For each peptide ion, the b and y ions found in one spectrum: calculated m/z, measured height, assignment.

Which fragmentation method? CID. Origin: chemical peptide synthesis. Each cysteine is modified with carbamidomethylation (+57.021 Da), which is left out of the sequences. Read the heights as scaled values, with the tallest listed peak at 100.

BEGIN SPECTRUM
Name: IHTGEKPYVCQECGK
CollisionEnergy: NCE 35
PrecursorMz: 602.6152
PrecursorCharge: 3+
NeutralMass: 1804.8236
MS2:
204.134 1% <y2> | 205.113 1% <b4(2+)> | 251.150 18% <b2> | 352.198 2% <b3> | 364.165 2% <y3> |
382.208 1% <b7(2+)> | 391.152 1% <y6(2+)> | 409.219 1% <b4> | 440.686 1% <y7(2+)> | 463.740 1% <b8(2+)> |
493.208 1% <y4> | 513.274 1% <b9(2+)> | 522.218 1% <y8(2+)> | 538.262 1% <b5> | 570.744 6% <y9(2+)> |
593.290 6% <b10(2+)> | 621.266 2% <y5> | 634.792 5% <y10(2+)> | 657.319 1% <b11(2+)> | 666.357 1% <b6> |
699.313 1% <y11(2+)> | 721.840 1% <b12(2+)> | 727.824 26% <y12(2+)> | 763.410 1% <b7> | 778.348 100% <y13(2+)> |
781.297 6% <y6> | 830.366 2% <b14(2+)> | 846.877 1% <y14(2+)> | 880.365 3% <y7> | 926.473 1% <b8> |
1025.542 1% <b9> | 1043.428 1% <y8> | 1140.481 5% <y9> | 1185.572 1% <b10> | 1454.640 1% <y12>
END SPECTRUM

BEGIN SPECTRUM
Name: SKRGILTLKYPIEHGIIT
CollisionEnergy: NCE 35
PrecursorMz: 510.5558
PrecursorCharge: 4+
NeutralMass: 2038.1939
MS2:
181.452 1% <b5(3+)> | 215.132 22% <b4(2+)> | 216.134 4% <b2> | 219.147 1% <b6(3+)> | 233.150 100% <y2> |
252.829 1% <b7(3+)> | 271.674 7% <b5(2+)> | 328.216 31% <b6(2+)> | 333.222 3% <b9(3+)> | 335.182 1% <y6(2+)> |
346.234 1% <y3> | 372.235 3% <b3> | 378.740 17% <b7(2+)> | 387.577 32% <b10(3+)> | 391.724 8% <y7(2+)> |
403.255 5% <y4> | 428.583 8% <y11(3+)> | 435.282 50% <b8(2+)> | 440.250 23% <y8(2+)> | 457.622 27% <b12(3+)> |
462.266 11% <y12(3+)> | 499.329 79% <b9(2+)> | 500.636 8% <b13(3+)> | 521.782 10% <y9(2+)> | 537.655 14% <y14(3+)> |
540.314 10% <y5> | 542.341 16% <b5> | 546.323 68% <b14(3+)> | 580.861 45% <b10(2+)> | 585.830 6% <y10(2+)> |
608.696 8% <y16(3+)> | 629.388 10% <b11(2+)> | 651.395 12% <y17(3+)> | 655.425 17% <b6> | 669.357 8% <y6> |
685.930 16% <b12(2+)> | 692.895 40% <y12(2+)> | 749.437 7% <y13(2+)> | 750.451 36% <b13(2+)> | 756.473 5% <b7> |
782.441 4% <y7> | 818.980 16% <b14(2+)> | 834.490 2% <y15(2+)> | 847.491 26% <b15(2+)> | 869.557 12% <b8> |
879.493 7% <y8> | 904.033 74% <b16(2+)> | 997.652 2% <b9> | 1042.557 1% <y9> | 1160.715 1% <b10> |
1170.652 1% <y10>
END SPECTRUM

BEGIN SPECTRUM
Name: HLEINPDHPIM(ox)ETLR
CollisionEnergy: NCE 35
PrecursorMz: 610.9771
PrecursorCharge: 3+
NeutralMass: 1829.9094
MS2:
175.119 1% <y1> | 195.129 1% <y3(2+)> | 247.142 1% <b4(2+)> | 251.150 29% <b2> | 288.203 1% <y2> |
304.164 1% <b5(2+)> | 333.168 1% <y5(2+)> | 380.193 6% <b3> | 389.251 5% <y3> | 410.203 1% <b7(2+)> |
438.236 44% <y7(2+)> | 478.733 47% <b8(2+)> | 493.277 6% <b4> | 506.766 32% <y8(2+)> | 518.293 5% <y4> |
527.259 3% <b9(2+)> | 564.279 1% <y9(2+)> | 583.801 48% <b10(2+)> | 607.320 1% <b5> | 657.319 2% <b11(2+)> |
665.329 12% <y5> | 669.827 9% <y11(2+)> | 704.373 2% <b6> | 721.840 7% <b12(2+)> | 726.369 25% <y12(2+)> |
778.413 7% <y6> | 790.891 100% <y13(2+)> | 819.400 41% <b7> | 828.906 3% <b14(2+)> | 847.433 61% <y14(2+)> |
875.466 60% <y7> | 956.458 17% <b8> | 1012.524 5% <y8> | 1053.511 1% <b9> | 1127.551 1% <y9> |
1224.604 3% <y10> | 1338.647 1% <y11>
END SPECTRUM

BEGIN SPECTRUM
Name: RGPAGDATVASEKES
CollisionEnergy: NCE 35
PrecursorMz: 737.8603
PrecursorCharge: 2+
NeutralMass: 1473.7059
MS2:
235.092 1% <y2> | 311.183 1% <b3> | 313.156 1% <b7(2+)> | 363.187 6% <y3> | 382.220 1% <b4> |
413.214 2% <b9(2+)> | 425.711 1% <y8(2+)> | 439.241 2% <b5> | 448.733 2% <b10(2+)> | 461.230 1% <y9(2+)> |
492.230 3% <y4> | 492.249 3% <b11(2+)> | 518.743 1% <y10(2+)> | 554.268 17% <b6> | 556.770 1% <b12(2+)> |
579.262 5% <y5> | 582.773 1% <y12(2+)> | 620.818 4% <b13(2+)> | 625.305 4% <b7> | 650.299 8% <y6> |
659.810 1% <y14(2+)> | 685.339 100% <b14(2+)> | 726.353 4% <b8> | 749.368 1% <y7> | 825.421 27% <b9> |
850.415 1% <y8> | 896.458 32% <b10> | 921.452 10% <y9> | 983.490 16% <b11> | 1036.479 1% <y10> |
1093.501 1% <y11> | 1112.533 48% <b12> | 1164.538 1% <y12> | 1240.628 6% <b13> | 1261.591 1% <y13> |
1318.612 1% <y14>
END SPECTRUM

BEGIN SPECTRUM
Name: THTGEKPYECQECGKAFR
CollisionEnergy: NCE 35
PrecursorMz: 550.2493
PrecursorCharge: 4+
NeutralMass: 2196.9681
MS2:
170.584 1% <b3(2+)> | 174.445 1% <y4(3+)> | 175.119 1% <y1> | 193.452 1% <y5(3+)> | 197.116 1% <y3(2+)> |
199.095 1% <b4(2+)> | 239.114 13% <b2> | 246.795 1% <y6(3+)> | 251.129 1% <b7(3+)> | 261.163 1% <y4(2+)> |
289.810 1% <y7(3+)> | 305.484 1% <b8(3+)> | 322.187 3% <y2> | 327.664 1% <b6(2+)> | 332.496 1% <y8(3+)> |
340.162 2% <b3> | 348.498 1% <b9(3+)> | 369.689 7% <y6(2+)> | 376.190 1% <b7(2+)> | 393.224 3% <y3> |
397.183 1% <b4> | 434.211 1% <y7(2+)> | 444.528 1% <b11(3+)> | 457.722 1% <b8(2+)> | 483.208 1% <y11(3+)> |
487.542 1% <b12(3+)> | 498.240 2% <y8(2+)> | 515.559 15% <y12(3+)> | 521.319 4% <y4> | 522.243 2% <b9(2+)> |
526.226 3% <b5> | 540.885 20% <b13(3+)> | 558.257 3% <y13(3+)> | 578.255 8% <y9(2+)> | 578.341 8% <y5> |
601.271 1% <y14(3+)> | 602.259 1% <b10(2+)> | 602.591 1% <b15(3+)> | 626.270 1% <b16(3+)> | 642.777 5% <y10(2+)> |
654.321 100% <b6> | 666.288 1% <b11(2+)> | 675.293 1% <b17(3+)> | 699.647 5% <y17(3+)> | 724.308 5% <y11(2+)> |
730.809 2% <b12(2+)> | 738.372 3% <y6> | 751.373 1% <b7> | 772.835 17% <y12(2+)> | 836.882 2% <y13(2+)> |
839.335 1% <b14(2+)> | 867.414 1% <y7> | 901.403 1% <y14(2+)> | 903.383 1% <b15(2+)> | 914.437 1% <b8> |
929.914 1% <y15(2+)> | 980.438 1% <y16(2+)> | 995.473 1% <y8> | 1043.479 1% <b9> | 1155.503 1% <y9> |
1284.546 1% <y10>
END SPECTRUM